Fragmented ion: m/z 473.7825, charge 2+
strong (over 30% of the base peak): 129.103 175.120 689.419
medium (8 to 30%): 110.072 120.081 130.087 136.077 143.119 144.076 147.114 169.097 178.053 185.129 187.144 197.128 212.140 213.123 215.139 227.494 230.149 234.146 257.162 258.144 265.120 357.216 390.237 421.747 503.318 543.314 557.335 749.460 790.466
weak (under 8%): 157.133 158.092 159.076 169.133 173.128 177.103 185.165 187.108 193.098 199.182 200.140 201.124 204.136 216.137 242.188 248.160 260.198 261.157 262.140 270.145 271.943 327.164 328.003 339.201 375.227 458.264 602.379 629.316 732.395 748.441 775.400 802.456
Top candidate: [Carbamidomethyl]-VTSVIGVSK
Chance of being right: 85%
Runners-up: nothing close
Calculated monoisotopic mass: 945.5495 Da; Mass error: +1.0 ppm; Intensity explained: 40%; Backbone bonds with an ion: 7 of 8; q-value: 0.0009; Order not fixed by the main ion series: G6-V7
Fragment annotation: a1 129.103, y1-NH3 130.087, y1 147.114, y4-NH3²⁺ 187.108, y2-H2O 216.137, a2 230.149, y2 234.146, b2 258.144, b3-H2O 327.164, y4 390.237, y5 503.318, b5 557.335, y6 602.379, y7 689.419, y8 790.466

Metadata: The digesting enzyme was trypsin. Mass spectrometer Q Exactive HF, fragmentation HCD.